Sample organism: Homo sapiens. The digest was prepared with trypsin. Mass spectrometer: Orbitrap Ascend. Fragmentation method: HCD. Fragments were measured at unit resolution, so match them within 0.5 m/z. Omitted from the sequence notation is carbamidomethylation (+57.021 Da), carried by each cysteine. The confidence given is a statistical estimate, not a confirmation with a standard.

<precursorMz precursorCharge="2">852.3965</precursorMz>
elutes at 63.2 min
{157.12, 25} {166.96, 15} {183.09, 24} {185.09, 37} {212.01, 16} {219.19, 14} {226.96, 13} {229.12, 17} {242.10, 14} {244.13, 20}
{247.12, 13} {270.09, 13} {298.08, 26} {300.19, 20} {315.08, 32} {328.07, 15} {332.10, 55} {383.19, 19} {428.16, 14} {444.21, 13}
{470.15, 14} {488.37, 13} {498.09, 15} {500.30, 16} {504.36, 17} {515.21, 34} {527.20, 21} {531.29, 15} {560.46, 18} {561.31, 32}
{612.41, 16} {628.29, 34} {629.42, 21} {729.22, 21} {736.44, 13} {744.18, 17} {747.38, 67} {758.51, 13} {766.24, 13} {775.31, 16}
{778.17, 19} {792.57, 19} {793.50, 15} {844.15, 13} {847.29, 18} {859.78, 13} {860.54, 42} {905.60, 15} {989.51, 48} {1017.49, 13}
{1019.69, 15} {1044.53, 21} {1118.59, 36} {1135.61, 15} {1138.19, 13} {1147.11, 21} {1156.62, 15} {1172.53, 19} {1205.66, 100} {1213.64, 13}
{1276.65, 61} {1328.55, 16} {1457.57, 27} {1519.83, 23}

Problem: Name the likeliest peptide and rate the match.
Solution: ALDQASEEIWNDFR[Label:13C(6)15N(4)]
Assignment confidence: 99%

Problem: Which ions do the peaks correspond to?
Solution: 157.12 = a2; 166.96 = b2-H2O or y1-H2O; 185.09 = y1 or b2; 300.19 = b3; 332.10 = y2; 428.16 = b4; 561.31 = y4; 747.38 = y5; 860.54 = y6; 989.51 = y7; 1118.59 = y8; 1205.66 = y9; 1276.65 = y10; 1519.83 = y12 or b13

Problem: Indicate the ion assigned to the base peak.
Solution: You are looking at y9 at m/z 1205.66, which corresponds to the last 9 residues (SEEIWNDFR), charge 1+.

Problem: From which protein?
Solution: Methionine aminopeptidase 2 (METAP2, P50579), residues 157 to 170.

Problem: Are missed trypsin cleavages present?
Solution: No site was missed.

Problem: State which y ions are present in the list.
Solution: y2, y4, y5, y6, y7, y8, y9 and y10.